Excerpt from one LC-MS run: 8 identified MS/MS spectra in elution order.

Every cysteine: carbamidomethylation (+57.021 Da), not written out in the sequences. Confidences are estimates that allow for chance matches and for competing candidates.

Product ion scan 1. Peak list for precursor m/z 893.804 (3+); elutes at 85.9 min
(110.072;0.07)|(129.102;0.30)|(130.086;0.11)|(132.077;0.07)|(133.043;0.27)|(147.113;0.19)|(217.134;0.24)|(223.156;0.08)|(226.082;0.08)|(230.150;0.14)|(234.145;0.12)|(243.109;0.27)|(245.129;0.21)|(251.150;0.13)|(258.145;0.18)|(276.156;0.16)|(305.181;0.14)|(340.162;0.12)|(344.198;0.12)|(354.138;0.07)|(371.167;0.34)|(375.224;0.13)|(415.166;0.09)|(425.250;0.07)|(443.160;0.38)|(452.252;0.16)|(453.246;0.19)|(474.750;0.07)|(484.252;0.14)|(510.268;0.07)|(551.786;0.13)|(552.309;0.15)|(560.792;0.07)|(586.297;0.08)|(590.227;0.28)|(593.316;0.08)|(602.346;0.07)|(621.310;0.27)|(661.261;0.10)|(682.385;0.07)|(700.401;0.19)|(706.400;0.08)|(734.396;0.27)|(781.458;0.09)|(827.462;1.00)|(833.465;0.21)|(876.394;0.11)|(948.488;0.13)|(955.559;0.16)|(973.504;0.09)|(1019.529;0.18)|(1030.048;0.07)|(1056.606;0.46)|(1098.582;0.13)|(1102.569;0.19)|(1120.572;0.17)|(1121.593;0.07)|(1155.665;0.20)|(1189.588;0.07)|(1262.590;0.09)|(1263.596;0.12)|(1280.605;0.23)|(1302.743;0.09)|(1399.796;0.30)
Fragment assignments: 110.072 H immonium; 129.102 y1-18; 130.086 y1-17; 133.043 C(cam) immonium; 147.113 y1; 217.134 internal PF-28; 223.156 internal IH-28; 226.082 b2-17; 230.150 internal TK; 243.109 b2; 245.129 internal PF; 251.150 internal IH; 258.145 y2-18; 276.156 y2; 340.162 internal PQN; 344.198 internal PFV; 354.138 b3-17; 371.167 b3; 375.224 y3; 453.246 internal PQNI; 474.750 b8^2+; 484.252 b4; 510.268 b9^2+; 551.786 b10-18^2+; 560.792 b10^2+; 593.316 a5; 602.346 y5; 621.310 b5; 700.401 y12^2+; 706.400 a6; 734.396 b6; 827.462 y7; 833.465 b7; 948.488 b8; 955.559 y8; 973.504 y17^2+; 1019.529 b9; 1030.048 y18^2+; 1056.606 y9; 1098.582 y19^2+; 1102.569 b10-18; 1120.572 b10; 1155.665 y10; 1262.590 b11-18; 1263.596 b11-18 13C; 1280.605 b11; 1302.743 y11; 1399.796 y12
Plausible peptides:
1. NQQIHIVDATCPFVTKPQNIVEK 99%
Calculated mass: 2678.3850 Da; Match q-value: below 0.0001; Stretches of unproven order: N1-Q2, P17-Q18, N19-I20

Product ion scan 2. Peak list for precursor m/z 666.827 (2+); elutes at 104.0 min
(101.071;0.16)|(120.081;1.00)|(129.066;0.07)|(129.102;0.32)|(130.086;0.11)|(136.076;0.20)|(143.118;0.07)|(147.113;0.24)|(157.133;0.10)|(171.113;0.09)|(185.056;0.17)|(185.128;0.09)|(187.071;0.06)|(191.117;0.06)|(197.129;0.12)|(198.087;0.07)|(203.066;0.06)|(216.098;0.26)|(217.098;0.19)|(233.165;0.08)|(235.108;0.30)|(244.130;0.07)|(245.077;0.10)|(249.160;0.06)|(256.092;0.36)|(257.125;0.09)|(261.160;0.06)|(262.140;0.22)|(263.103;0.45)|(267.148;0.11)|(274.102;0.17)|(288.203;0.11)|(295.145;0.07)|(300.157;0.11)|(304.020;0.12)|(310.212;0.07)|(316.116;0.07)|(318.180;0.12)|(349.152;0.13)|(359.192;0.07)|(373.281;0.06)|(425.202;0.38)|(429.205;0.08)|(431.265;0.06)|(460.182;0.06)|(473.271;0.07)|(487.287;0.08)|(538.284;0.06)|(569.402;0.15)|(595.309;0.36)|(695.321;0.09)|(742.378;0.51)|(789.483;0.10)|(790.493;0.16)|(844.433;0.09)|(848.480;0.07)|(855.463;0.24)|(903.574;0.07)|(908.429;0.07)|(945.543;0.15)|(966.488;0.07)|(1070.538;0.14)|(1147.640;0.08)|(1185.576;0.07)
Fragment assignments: 101.071 Q immonium; 120.081 F immonium; 129.102 y1-18; 130.086 y1-17; 136.076 Y immonium; 143.118 internal GI-28; 147.113 y1; 171.113 internal GI; 185.056 internal DS-18; 198.087 internal SQ-18; 203.066 internal DS; 216.098 internal SQ; 233.165 internal IF-28; 235.108 a2; 244.130 y2-18; 261.160 internal IF; 262.140 y2; 263.103 b2; 318.180 internal IFG; 425.202 y3; 431.265 internal IFGI; 460.182 b4-18; 538.284 y4; 595.309 y5; 742.378 y6; 855.463 y7; 966.488 y8-17; 1185.576 y10
Plausible peptides:
1. FDSQIFGIYDK 99%
Calculated mass: 1331.6398 Da; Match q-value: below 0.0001; Stretches of unproven order: S3-Q4

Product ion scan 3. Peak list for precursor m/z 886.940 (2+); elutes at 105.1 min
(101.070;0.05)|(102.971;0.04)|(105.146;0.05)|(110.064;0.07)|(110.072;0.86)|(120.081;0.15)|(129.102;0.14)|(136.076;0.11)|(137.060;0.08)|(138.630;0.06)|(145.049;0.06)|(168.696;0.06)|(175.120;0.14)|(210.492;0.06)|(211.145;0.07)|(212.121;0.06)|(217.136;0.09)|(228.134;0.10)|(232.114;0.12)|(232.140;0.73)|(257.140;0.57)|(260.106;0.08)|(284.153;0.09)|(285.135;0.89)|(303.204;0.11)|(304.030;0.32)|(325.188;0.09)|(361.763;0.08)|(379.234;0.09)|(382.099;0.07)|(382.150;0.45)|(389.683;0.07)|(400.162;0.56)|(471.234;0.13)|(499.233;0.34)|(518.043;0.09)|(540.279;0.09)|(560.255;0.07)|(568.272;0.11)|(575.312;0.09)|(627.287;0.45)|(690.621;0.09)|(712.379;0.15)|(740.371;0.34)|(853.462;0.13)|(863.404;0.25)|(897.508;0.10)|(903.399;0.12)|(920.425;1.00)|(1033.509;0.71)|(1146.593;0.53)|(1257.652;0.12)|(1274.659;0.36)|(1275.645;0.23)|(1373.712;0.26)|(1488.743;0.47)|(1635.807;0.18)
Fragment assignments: 101.070 Q immonium; 110.072 H immonium; 120.081 F immonium; 175.120 y1; 228.134 internal VQ; 232.140 y2; 257.140 a2; 285.135 b2; 382.150 b3-18; 400.162 b3; 471.234 a4; 499.233 b4; 627.287 b5; 712.379 a6; 740.371 b6; 853.462 b7; 863.404 y8; 903.399 y9-17; 920.425 y9; 1033.509 y10; 1146.593 y11; 1274.659 y12; 1373.712 y13; 1488.743 y14; 1635.807 y15
Plausible peptides:
1. HFDVQLIGGMTLNDGR 99%
Calculated mass: 1771.8676 Da; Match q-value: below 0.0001; Stretches of unproven order: G9-D14

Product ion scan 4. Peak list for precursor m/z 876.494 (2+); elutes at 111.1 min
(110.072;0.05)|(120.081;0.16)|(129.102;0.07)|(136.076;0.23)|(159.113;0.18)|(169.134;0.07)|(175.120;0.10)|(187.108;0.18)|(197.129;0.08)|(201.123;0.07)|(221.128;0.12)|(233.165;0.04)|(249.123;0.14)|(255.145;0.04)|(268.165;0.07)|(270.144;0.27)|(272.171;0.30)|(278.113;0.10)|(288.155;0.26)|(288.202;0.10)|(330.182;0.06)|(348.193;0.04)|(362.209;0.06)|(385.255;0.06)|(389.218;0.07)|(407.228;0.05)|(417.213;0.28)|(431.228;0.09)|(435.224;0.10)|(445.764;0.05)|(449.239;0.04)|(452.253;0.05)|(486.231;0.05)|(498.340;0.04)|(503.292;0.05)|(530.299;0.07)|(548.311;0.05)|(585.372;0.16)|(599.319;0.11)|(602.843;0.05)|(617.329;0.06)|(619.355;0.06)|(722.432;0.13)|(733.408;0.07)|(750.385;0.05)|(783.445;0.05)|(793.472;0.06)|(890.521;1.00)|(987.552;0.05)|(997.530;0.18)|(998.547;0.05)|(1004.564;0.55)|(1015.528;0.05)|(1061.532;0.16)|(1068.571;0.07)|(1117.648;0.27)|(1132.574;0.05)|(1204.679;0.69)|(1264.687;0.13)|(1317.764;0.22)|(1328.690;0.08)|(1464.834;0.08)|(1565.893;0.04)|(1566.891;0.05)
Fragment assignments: 110.072 H immonium; 120.081 F immonium; 159.113 a2; 175.120 y1; 187.108 b2; 201.123 internal VT; 221.128 internal TF-28; 249.123 internal TF; 255.145 y2-17; 270.144 b3-18; 272.171 y2; 288.155 b3; 330.182 internal VTF-18; 348.193 internal VTF; 362.209 internal TFL; 385.255 y3; 407.228 a4; 417.213 b4-18; 435.224 b4; 445.764 y8^2+; 449.239 internal TFLS; 498.340 y4; 530.299 b5-18; 548.311 b5; 585.372 y5; 602.843 y11^2+; 617.329 b6-18; 619.355 internal PAHSLI; 722.432 y6; 783.445 y14^2+; 793.472 y7; 890.521 y8; 1004.564 y9; 1117.648 y10; 1204.679 y11; 1317.764 y12; 1464.834 y13; 1565.893 y14; 1566.891 y14 13C
Plausible peptides:
1. SVTFLSLNPAHSLIPR 99%
Calculated mass: 1750.9730 Da; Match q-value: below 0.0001; Stretches of unproven order: S1-V2

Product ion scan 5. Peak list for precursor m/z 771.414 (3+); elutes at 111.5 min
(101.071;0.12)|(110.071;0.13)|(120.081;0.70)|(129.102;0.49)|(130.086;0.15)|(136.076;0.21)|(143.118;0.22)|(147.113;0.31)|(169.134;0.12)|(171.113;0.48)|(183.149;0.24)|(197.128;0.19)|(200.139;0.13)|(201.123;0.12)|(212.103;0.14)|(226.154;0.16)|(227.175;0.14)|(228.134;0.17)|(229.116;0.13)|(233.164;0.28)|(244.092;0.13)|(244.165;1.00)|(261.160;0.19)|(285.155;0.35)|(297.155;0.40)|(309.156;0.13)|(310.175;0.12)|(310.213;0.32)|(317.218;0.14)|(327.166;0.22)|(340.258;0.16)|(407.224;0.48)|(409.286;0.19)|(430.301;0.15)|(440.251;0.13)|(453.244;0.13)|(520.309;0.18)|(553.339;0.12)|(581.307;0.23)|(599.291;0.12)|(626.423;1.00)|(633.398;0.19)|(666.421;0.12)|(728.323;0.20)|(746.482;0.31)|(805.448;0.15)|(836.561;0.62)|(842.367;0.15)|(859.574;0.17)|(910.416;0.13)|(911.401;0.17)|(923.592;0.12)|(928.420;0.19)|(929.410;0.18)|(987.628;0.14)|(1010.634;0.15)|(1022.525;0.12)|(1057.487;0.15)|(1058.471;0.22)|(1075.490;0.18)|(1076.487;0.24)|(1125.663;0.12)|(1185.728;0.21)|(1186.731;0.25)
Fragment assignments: 101.071 Q immonium; 110.071 H immonium; 120.081 F immonium; 129.102 y1-18; 130.086 y1-17; 147.113 y1; 200.139 y2-18; 201.123 y2-17; 233.164 a2; 261.160 b2; 310.213 internal IPV; 317.218 y3; 430.301 y4; 599.291 b5; 626.423 y6; 836.561 y8; 910.416 b8-18; 911.401 b8-17; 923.592 y9; 928.420 b8; 1057.487 b9-18; 1058.471 b9-17; 1075.490 b9; 1076.487 b9 13C
Plausible peptides:
1. IFNSHQNSFINSSPIPVLVAK 90%
Calculated mass: 2311.2325 Da; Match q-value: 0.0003; Stretches of unproven order: I1-F2, N3-H5, Q6-S8, I10-S12, P14-I15, P16-V17, V19-A20

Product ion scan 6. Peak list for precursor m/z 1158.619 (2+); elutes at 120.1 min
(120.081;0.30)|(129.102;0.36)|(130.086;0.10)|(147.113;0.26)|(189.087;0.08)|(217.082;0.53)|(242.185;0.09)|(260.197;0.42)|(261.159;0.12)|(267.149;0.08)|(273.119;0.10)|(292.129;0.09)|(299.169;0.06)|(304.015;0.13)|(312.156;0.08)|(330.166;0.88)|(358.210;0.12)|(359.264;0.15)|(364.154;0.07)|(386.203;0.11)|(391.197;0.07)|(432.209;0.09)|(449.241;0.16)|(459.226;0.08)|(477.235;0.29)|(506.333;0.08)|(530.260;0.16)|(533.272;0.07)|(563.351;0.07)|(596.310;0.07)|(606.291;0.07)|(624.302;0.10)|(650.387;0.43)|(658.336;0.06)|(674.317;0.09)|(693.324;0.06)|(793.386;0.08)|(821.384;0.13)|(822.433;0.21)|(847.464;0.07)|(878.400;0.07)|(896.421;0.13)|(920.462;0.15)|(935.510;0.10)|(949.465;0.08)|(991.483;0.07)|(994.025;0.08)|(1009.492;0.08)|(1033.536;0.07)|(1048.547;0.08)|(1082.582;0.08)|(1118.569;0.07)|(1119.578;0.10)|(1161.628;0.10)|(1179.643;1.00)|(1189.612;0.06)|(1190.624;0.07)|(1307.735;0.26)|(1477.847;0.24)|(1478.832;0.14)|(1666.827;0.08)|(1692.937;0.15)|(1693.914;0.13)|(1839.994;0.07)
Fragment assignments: 120.081 F immonium; 129.102 y1-18; 130.086 y1-17; 147.113 y1; 189.087 a2; 217.082 b2; 242.185 y2-18; 260.197 y2; 261.159 internal LF; 273.119 internal SQG; 292.129 internal SGF; 299.169 internal QGL; 312.156 b3-18; 330.166 b3; 358.210 internal PFL; 359.264 y3; 386.203 internal SQGL; 391.197 internal SGFV; 449.241 a4; 459.226 b4-18; 477.235 b4; 506.333 y4; 530.260 internal PFLGD; 563.351 y5; 596.310 a5; 606.291 b5-18; 624.302 b5; 650.387 y6; 693.324 b6-18; 821.384 b7-18; 822.433 y8; 878.400 b8-18; 896.421 b8; 935.510 y9; 991.483 b9-18; 994.025 y18^2+; 1009.492 b9; 1082.582 y10; 1119.578 b10-18; 1161.628 y11-18; 1179.643 y11; 1307.735 y12; 1477.847 y14; 1666.827 b15; 1692.937 y16; 1839.994 y17
Plausible peptides:
1. SELFFSQGLKPFLGDSGFVLK 99%
Calculated mass: 2315.2202 Da; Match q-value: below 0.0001; Stretches of unproven order: S1-E2, S6-Q7, G14-D15

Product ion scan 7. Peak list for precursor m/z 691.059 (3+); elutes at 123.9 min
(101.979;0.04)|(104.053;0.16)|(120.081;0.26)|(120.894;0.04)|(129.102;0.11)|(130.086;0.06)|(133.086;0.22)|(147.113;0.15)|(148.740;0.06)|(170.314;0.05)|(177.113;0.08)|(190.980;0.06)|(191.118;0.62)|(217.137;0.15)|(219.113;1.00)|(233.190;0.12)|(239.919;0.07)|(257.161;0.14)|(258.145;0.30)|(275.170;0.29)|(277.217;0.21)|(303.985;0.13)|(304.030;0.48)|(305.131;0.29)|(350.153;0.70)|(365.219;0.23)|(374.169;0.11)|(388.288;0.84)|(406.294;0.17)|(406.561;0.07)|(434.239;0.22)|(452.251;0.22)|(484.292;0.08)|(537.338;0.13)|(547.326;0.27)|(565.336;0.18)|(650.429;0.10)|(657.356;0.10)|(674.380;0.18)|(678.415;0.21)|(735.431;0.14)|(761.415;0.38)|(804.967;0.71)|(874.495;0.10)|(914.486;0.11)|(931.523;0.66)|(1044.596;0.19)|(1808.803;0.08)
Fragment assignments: 104.053 M immonium; 120.081 F immonium; 129.102 y1-18; 130.086 y1-17; 147.113 y1; 191.118 a2; 219.113 b2; 257.161 y2-18; 258.145 y2-17; 275.170 y2; 350.153 b3; 365.219 internal LPPG; 374.169 internal SSQA; 452.251 internal PPGLS; 565.336 internal PPGLSI; 657.356 y6-17; 674.380 y6; 761.415 y7; 804.967 y16^2+; 874.495 y8; 914.486 b9; 931.523 y9; 1044.596 y10
Plausible peptides:
1. AFMLPPGLSIIGLSSQAIQK 99%
Calculated mass: 2070.1547 Da; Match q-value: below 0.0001; Stretches of unproven order: A1-F2, P5-S9, S15-I18

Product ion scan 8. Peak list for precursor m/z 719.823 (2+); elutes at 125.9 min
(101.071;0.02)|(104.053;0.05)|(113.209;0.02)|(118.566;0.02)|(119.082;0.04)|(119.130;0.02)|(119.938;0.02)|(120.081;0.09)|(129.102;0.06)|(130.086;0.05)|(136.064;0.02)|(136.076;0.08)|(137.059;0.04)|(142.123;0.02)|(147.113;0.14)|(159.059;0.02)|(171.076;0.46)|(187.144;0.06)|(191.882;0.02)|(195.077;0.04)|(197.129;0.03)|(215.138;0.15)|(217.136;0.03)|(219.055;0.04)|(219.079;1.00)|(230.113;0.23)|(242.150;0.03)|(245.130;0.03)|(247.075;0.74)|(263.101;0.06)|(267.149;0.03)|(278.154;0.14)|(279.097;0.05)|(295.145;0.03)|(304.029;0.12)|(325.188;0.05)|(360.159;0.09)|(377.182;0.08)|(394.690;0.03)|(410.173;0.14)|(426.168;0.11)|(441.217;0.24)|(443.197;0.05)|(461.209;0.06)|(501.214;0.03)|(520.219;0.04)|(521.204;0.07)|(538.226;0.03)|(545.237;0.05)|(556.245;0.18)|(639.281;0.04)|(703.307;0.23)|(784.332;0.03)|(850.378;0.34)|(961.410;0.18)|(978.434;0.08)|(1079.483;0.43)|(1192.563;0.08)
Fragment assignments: 101.071 Q immonium; 104.053 M immonium; 120.081 F immonium; 129.102 y1-18; 130.086 y1-17; 136.076 Y immonium; 147.113 y1; 187.144 internal IT-28; 197.129 internal IT-18; 215.138 internal IT; 217.136 internal MI-28; 219.079 a2; 230.113 internal TQ; 245.130 internal MI; 247.075 b2; 263.101 internal FD; 267.149 internal FF-28; 278.154 y2; 279.097 internal DY; 295.145 internal FF; 360.159 b3; 377.182 internal TQF; 410.173 internal FFD; 426.168 internal FDY; 441.217 y3; 443.197 b4-18; 461.209 b4; 538.226 y4-18; 556.245 y4; 703.307 y5; 850.378 y6; 961.410 y7-17; 978.434 y7; 1079.483 y8; 1192.563 y9
Plausible peptides:
1. DMITQFFDYMK 99%
Calculated mass: 1437.6309 Da; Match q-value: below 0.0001; Stretches of unproven order: D1-M2

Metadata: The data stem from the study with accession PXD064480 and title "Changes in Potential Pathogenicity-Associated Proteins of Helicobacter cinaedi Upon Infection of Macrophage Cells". The sample is from Helicobacter cinaedi CCUG 18818 = ATCC BAA-847. Recorded for this sample: strain: ATCC BAA-847. Digest: trypsin. Note that the instrument was Q Exactive HF.